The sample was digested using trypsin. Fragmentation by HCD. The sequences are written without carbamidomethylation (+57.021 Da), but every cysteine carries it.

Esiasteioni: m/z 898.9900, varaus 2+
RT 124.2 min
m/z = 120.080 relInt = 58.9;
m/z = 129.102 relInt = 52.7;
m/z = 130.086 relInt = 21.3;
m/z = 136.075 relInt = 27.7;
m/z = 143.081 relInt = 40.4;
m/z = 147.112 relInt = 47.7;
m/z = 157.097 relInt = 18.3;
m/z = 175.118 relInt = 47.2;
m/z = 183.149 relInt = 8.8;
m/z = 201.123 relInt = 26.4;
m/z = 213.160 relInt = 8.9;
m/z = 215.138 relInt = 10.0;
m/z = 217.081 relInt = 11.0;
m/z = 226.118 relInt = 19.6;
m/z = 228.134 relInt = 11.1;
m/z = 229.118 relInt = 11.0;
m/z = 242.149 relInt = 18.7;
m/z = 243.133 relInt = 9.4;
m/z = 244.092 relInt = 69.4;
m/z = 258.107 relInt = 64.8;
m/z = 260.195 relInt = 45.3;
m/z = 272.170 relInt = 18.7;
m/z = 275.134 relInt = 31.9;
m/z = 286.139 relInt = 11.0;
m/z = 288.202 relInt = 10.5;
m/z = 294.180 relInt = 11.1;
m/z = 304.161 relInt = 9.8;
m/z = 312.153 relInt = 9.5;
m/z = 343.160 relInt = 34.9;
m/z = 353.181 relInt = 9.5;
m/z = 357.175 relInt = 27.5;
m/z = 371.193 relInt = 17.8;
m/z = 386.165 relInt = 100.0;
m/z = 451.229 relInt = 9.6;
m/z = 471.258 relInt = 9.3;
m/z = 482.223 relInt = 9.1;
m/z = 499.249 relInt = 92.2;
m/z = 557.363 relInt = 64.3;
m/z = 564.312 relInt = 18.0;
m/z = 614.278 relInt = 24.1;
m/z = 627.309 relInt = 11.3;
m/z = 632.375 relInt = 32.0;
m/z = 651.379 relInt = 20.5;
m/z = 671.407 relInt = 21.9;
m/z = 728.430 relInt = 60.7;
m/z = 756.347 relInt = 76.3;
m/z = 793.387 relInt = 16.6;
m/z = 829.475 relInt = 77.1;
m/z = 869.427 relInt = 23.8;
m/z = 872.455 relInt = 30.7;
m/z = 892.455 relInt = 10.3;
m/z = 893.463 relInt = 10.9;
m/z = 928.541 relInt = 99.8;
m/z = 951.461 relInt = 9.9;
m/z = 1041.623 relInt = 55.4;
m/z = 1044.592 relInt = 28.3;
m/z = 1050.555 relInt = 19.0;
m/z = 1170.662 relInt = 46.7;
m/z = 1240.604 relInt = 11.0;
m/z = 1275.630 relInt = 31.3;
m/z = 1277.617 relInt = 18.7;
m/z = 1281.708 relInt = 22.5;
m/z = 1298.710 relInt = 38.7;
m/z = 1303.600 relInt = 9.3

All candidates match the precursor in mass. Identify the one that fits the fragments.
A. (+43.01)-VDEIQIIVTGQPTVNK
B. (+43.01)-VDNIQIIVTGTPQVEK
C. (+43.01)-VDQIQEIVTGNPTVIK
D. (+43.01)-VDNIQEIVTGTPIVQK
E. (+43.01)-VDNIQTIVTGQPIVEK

Answer: C

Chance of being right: 0.99
Peak annotations: 129.102 = y1-H2O, 130.086 = y1-NH3, 143.081 = b1, 147.112 = y1, 201.123 = int. VT, 213.160 = int. IV, 215.138 = int. EI-CO, 242.149 = int. QI, 243.133 = int. EI, 244.092 = int. DQ, 258.107 = b2, 260.195 = y2, 353.181 = int. IQE-H2O, 357.175 = int. DQI, 371.193 = int. IQE, 386.165 = b3, 471.258 = a4, 482.223 = b4-NH3, 499.249 = b4, 557.363 = y5, 627.309 = b5, 671.407 = y6, 728.430 = y7, 756.347 = b6, 829.475 = y8, 869.427 = b7, 928.541 = y9, 1041.623 = y10, 1170.662 = y11, 1240.604 = b11, 1281.708 = y12-NH3, 1298.710 = y12